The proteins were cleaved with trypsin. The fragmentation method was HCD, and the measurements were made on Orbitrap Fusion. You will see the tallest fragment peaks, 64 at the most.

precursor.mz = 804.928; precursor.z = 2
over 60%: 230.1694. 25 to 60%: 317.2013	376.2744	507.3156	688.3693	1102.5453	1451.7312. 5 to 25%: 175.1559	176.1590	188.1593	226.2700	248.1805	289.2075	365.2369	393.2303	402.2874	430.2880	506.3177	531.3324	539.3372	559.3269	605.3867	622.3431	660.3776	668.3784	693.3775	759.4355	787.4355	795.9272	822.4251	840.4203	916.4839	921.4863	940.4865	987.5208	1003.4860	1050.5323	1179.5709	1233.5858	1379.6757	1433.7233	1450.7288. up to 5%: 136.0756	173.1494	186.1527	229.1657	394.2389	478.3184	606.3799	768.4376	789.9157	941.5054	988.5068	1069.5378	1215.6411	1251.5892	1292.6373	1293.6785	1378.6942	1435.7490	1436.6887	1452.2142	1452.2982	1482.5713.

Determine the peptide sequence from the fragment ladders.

With m/z 804.928 and charge 2+, the precursor has a neutral mass of 1607.841 Da.

With water plus a proton (19.018) as the starting point, the y ladder from the C-terminus reads:
y1 376.2744: +357.2566 = K(+229.16)
y2 507.3156: +131.0412 = M
y3 622.3431: +115.0275 = D
y4 693.3775: +71.0344 = A
y5 822.4251: +129.0476 = E
y6 921.4863: +99.0612 = V
y7 1050.5323: +129.0460 = E
y8 1179.5709: +129.0386 = E
From the end of the y ladder to the whole peptide (MH+): 429.28 = a mass that would fit L/I + S, or T + V, after taking off the terminal +229.16

b ions, from the N-terminus, starting at a proton (1.007):
b1 317.2013: +316.1940 = S with the terminal +229.16
b2 430.2880: +113.0867 = L/I
b3 559.3269: +129.0389 = E
b4 688.3693: +129.0424 = E
b5 787.4355: +99.0662 = V
b6 916.4839: +129.0484 = E
b7 987.5208: +71.0369 = A
b8 1102.5453: +115.0245 = D
b9 1233.5858: +131.0405 = M
Subtract the last b ion from the whole peptide (MH+, less water): 357.25 = K(+229.16)

So the match is (tmt)-SIEEVEADMK(tmt), and its mass works out to 1607.848 Da. These steps cannot tell L from I.

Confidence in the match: secure, 99%
Ions assigned: whole tag at 230.1694, y2 at 507.3156, b8 at 1102.5453, b4 at 688.3693, b1 at 317.2013, y1 at 376.2744, b6 at 916.4839, y5 at 822.4251, b3 at 559.3269, b5 at 787.4355, y4 at 693.3775, b2 at 430.2880, y6 at 921.4863, y8 at 1179.5709, a2 at 402.2874, b7 at 987.5208, a1 at 289.2075, a4 at 660.3776, y7 at 1050.5323, y3 at 622.3431, prec-H2O++ at 795.9272, a3 at 531.3324, b9 at 1233.5858